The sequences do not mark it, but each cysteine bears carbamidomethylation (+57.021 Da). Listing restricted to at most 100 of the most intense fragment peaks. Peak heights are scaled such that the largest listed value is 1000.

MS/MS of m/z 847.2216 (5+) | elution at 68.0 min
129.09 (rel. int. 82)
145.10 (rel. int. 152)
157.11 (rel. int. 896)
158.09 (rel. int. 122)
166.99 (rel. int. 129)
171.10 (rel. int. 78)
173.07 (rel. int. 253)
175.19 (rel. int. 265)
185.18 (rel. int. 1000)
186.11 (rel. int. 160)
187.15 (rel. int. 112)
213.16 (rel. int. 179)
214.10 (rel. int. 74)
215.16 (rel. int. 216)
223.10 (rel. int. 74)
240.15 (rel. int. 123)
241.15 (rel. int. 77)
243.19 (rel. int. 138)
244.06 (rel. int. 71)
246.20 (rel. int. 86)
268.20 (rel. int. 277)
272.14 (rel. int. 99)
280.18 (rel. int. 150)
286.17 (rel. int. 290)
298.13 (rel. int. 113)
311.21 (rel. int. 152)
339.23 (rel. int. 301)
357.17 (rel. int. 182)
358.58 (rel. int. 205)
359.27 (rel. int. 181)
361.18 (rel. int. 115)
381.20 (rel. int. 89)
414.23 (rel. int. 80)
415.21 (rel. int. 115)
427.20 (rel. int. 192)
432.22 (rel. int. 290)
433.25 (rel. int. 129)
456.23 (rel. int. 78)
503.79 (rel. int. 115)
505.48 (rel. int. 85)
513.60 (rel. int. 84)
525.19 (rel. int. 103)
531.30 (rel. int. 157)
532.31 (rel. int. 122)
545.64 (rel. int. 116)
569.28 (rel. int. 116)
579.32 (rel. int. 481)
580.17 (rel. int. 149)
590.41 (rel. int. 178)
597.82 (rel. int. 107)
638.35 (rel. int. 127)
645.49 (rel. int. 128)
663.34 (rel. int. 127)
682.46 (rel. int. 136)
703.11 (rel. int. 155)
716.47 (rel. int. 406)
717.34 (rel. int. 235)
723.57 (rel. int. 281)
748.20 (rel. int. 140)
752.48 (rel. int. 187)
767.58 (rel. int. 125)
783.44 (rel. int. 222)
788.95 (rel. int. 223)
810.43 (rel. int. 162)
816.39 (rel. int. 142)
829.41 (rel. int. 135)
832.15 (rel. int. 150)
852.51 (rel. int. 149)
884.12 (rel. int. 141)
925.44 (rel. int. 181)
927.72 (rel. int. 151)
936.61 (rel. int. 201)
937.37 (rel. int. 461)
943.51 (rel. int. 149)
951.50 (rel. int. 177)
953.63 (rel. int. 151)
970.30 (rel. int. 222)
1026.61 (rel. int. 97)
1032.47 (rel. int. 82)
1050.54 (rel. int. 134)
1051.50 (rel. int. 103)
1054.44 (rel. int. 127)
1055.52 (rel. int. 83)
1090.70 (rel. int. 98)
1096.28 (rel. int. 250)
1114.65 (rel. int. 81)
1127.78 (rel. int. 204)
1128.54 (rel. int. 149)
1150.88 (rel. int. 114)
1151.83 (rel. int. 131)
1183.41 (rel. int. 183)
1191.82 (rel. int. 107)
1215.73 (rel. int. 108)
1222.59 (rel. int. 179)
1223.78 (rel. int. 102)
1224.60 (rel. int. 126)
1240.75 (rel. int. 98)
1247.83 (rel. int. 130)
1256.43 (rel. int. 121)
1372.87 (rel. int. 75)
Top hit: ALTAVSDQTHITSVPSIEQGNNDSHAIGLGQM[Oxidation]NLHGYLAR
Estimated confidence: 99%
Modified residues: oxidation on M32; Calculated monoisotopic mass: 4231.0716 Da; Backbone bonds with an ion: 18 of 39; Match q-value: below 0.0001; Protein's organism: Mycolicibacterium smegmatis; Precursor neutral mass: 4231.072 Da; Residues the ladder does not order: A1-L2, S6-I11, T12-S13, V14-E18, G20-S24, H25-I27, G28-L29, G30-M32, G36-Y37
Annotated peaks: 157.11 -> a2 or y1-H2O | 171.10 -> y3-H2O^2 | 175.19 -> y1 | 185.18 -> b2 | 246.20 -> y2 | 268.20 -> b3-H2O | 286.17 -> b3 | 339.23 -> b4-H2O | 357.17 -> b4 | 359.27 -> y3 | 415.21 -> y7^2 | 456.23 -> b5 | 569.28 -> b11^2 | 579.32 -> y5 | 580.17 -> y5 iso1 | 638.35 -> y11^2 | 663.34 -> b13^2 | 716.47 -> y6 | 717.34 -> y6 iso1 | 723.57 -> y13^2 | 829.41 -> y7 | 884.12 -> y16^2 | 943.51 -> y8 | 1127.78 -> y21^2 | 1191.82 -> y22^2

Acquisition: The biological material was derived from Mycolicibacterium smegmatis. Sample details: material: whole cells; medium: Middlebrook 7H9; time: mid-exponential phase (OD600 0.8); genotype: nagA deletion mutant. Digestion was done with trypsin. Tandem mass spectra were obtained on Orbitrap Fusion. Fragment tolerance: 0.5 m/z.